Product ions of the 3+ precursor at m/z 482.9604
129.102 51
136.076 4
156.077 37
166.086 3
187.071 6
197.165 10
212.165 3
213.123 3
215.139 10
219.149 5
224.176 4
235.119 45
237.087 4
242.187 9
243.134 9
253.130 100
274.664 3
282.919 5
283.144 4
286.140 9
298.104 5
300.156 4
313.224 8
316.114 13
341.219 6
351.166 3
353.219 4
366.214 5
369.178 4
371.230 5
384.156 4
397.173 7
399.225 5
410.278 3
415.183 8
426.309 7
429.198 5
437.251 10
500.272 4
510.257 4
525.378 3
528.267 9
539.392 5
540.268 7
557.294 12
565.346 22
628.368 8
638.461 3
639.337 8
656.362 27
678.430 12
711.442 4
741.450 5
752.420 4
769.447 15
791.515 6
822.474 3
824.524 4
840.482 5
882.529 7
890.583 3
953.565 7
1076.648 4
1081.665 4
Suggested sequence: KLEGEVIIKAIPH - almost certain
Modified residues: none
Bond coverage: 10 of 12
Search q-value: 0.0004
Precursor neutral mass: 1445.859 Da
Residues whose order the peaks leave open: K1-L2, G4-E5
Assigned peaks: y1 at 156.08, internal EG at 187.07, internal LE-28 at 215.14, b2-18 at 224.18, y2-18 at 235.12, b2 at 242.19, internal LE at 243.13, y2 at 253.13, y5-17^2 at 274.66, internal GEV at 286.14, internal EGE-18 at 298.10, internal LEG at 300.16, internal IKA at 313.22, internal EGE at 316.11, b3-18 at 353.22, y3 at 366.21, b3 at 371.23, internal GEVI at 399.23, internal KAIP at 410.28, internal EGEV at 415.18, internal IIKA at 426.31, internal LEGE at 429.20, y4 at 437.25, b5-17 at 540.27, b5 at 557.29, y5 at 565.35, a6 at 628.37, b6-17 at 639.34, b6 at 656.36, y6 at 678.43, a7 at 741.45, b7-17 at 752.42, b7 at 769.45, y7 at 791.52, b8 at 882.53, y8 at 890.58, y10 at 1076.65, b10 at 1081.67

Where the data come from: Taxonomy: Caenorhabditis elegans. Conditions of this sample: strain: syp-4::ha(ie29); gfp::cosa-1(meIs8); genotype: HA-tagged SYP-4, GFP-tagged COSA-1; material: meiotic nuclei from germline; time: young adult (48 hours after L1); medium: peptone-enriched nematode growth medium with E. coli OP50; treatment: bait: anti-HA antibody (SYP-4::HA); extract: anti-HA immunoprecipitation, in-gel digestion. Proteolytic enzyme: chymotrypsin.